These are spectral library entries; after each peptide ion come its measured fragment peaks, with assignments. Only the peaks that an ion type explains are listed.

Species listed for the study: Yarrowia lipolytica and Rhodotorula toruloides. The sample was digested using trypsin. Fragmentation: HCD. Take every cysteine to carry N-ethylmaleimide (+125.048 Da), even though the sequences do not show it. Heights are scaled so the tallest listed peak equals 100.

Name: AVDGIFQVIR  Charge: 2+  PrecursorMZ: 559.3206
120.080	5	immonium F
143.117	57	a2
171.112	23	b2
175.118	7	y1
258.143	3	a3
276.134	3	int. FQ
286.139	11	b3
288.202	4	y2
343.160	9	b4
387.270	5	y3
428.249	9	a5
446.240	2	int. GIFQ
456.245	3	b5
515.328	10	y4
662.397	68	y5
775.482	10	y6
832.503	28	y7
929.515	5	y8-18
930.503	2	y8-17
947.529	100	y8
ID confidence: confident, 99%

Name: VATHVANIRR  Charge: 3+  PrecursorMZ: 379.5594
110.071	18	immonium H
143.117	31	a2
171.112	15	b2
175.118	30	y1
209.138	15	int. HV-28
237.135	11	int. HV
239.112	25	int. TH
289.174	50	y7^3
315.193	15	y5^2
322.857	28	y8^3
346.537	12	y9^3
364.730	70	y6^2
373.556	15	precursor-18^3
424.746	18	y7-17^2
433.258	71	y7^2
475.271	12	y8-17^2
483.781	100	y8^2
510.293	17	y9-18^2
519.301	81	y9^2
612.354	18	y5-17
629.386	18	y5
711.433	11	y6-17
ID confidence: confident, 99%